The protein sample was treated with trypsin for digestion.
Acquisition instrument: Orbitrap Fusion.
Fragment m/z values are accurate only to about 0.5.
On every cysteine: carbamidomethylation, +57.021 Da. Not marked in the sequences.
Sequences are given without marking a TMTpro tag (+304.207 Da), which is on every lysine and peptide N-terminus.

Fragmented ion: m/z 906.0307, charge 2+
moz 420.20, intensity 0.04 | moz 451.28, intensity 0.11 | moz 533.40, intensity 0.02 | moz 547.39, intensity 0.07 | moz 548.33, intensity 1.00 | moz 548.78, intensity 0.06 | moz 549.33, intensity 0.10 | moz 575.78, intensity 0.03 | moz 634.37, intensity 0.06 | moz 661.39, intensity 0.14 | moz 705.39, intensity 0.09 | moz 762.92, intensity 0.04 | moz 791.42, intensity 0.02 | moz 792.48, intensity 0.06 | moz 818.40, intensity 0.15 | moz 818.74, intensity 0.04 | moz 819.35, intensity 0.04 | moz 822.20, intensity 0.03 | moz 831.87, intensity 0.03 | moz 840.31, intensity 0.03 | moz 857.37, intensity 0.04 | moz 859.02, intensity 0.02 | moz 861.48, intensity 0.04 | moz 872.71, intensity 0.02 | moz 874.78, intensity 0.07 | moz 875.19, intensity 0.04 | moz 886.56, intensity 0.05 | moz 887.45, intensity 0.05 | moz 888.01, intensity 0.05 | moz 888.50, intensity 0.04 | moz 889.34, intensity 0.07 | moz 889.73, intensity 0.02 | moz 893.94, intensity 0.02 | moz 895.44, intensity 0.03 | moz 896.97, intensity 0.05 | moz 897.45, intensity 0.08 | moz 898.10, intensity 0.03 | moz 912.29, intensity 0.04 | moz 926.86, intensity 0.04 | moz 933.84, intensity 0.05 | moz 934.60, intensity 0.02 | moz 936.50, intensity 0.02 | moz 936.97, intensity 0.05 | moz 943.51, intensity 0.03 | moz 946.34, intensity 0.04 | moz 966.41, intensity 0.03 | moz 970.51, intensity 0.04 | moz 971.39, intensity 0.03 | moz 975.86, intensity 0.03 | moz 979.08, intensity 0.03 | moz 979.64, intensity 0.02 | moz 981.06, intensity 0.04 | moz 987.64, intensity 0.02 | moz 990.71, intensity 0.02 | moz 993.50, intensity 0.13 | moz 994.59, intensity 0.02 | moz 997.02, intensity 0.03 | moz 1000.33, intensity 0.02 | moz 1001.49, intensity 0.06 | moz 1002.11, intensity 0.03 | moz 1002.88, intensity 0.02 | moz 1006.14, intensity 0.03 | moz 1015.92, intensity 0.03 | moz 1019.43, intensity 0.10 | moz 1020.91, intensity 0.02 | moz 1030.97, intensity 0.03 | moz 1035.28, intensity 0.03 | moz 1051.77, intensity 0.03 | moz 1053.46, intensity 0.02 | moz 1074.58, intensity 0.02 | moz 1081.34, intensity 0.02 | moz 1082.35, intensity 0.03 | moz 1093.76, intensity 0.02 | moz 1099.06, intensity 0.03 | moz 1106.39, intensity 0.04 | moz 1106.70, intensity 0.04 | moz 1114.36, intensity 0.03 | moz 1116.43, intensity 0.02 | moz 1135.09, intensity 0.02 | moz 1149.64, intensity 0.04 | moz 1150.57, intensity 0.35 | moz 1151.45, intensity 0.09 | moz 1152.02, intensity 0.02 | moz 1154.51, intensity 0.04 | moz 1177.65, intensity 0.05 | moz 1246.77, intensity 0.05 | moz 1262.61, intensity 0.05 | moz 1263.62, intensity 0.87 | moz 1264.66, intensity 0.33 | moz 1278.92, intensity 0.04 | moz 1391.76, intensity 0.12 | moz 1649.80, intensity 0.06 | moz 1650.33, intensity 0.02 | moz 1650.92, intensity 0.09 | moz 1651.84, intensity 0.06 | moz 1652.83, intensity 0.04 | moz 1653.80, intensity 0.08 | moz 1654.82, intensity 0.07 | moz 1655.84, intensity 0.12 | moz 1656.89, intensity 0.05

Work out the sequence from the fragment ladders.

Neutral precursor mass: 1810.047 Da, from m/z 906.0307 at charge 2+.

y series, read from the C-terminus, starting from water plus a proton (19.018):
y1 451.28: +432.26 = K(+304.21)
y2 548.33: +97.05 = P
y3 661.39: +113.06 = L/I
y4 792.48: +131.09 = M
y6 993.50: +201.02 = a mass that would fit N + S
y7 1106.70: +113.20 = L/I
y8 1177.65: +70.95 = A
y10 1391.76: +214.11 = a mass that would fit D + V, or L/I + T
Delta mass, final y ion to intact peptide (MH+): 419.29 = D with the terminal +304.21

b ions read from the N-terminal end; the starting point is a proton (1.007):
b1 420.20: +419.19 = D with the terminal +304.21
b2 533.40: +113.20 = L/I
b3 634.37: +100.97 = T
b4 705.39: +71.02 = A
b5 818.40: +113.01 = L/I
b7 1019.43: +201.03 = a mass that would fit N + S
b8 1150.57: +131.14 = M
b9 1263.62: +113.05 = L/I
MH+ - H2O - last b ion: 529.42 = a mass that would fit K(+304.21) + P

These singly charged ions give only part of the sequence: DLTAL[201.03 Da]MLPK. Read L as L or I.

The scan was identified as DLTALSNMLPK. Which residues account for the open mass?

The gap of 201.03 is SN, calculated 201.075.
Its calculated mass is 1810.052 Da, and the precursor gives 1810.047.

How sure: 0.99
Peak labels:
ion	m/z
y1	451.28
y2	548.33
y3	661.39
y4	792.48
y6	993.50
y7	1106.70
y8	1177.65
y10	1391.76
b1	420.20
b2	533.40
b3	634.37
b4	705.39
b5	818.40
b7	1019.43
b8	1150.57
b9	1263.62
b6-H2O	887.45
b7-H2O	1001.49
y6 isotope	994.59
b8 isotope	1151.45
b9 isotope	1264.66